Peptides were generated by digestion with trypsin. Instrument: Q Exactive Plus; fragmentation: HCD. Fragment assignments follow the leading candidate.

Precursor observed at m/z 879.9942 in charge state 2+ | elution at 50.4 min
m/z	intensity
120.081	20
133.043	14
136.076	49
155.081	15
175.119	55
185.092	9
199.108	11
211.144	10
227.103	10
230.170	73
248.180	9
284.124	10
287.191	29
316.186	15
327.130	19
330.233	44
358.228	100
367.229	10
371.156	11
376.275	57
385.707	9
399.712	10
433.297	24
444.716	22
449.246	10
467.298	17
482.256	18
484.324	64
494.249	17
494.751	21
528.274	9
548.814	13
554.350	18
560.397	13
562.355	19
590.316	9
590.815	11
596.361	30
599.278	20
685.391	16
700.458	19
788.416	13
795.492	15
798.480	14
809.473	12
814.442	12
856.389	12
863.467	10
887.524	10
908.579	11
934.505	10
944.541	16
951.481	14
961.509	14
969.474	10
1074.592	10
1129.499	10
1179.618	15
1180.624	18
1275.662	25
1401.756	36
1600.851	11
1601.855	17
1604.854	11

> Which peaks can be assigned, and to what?
175.119,y1 +R
484.324,y4 +PLV
814.442,y8
961.509,y9 +F
1074.592,y10 +L
1401.756,y13 +PVM
287.191,b1 +[TMT6plex]-G
358.228,b2 +A
554.350,b4 +PV
685.391,b5 +M
798.480,b6 +L
1275.662,b11
467.298,y4-NH3
330.233,a2
284.124,int. GEP
120.081,imm(F)
230.170,cleaved tag

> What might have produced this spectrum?
[TMT6plex]-GAPVMLFSGGEPLVR [very high]

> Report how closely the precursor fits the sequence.
With a calculated m/z of 879.9923, the error comes to +2.1 ppm.

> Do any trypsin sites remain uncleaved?
No.

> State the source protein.
Pre-heme d1 synthase (ahbC, A0A6P1ZKS9), residues 86 to 100.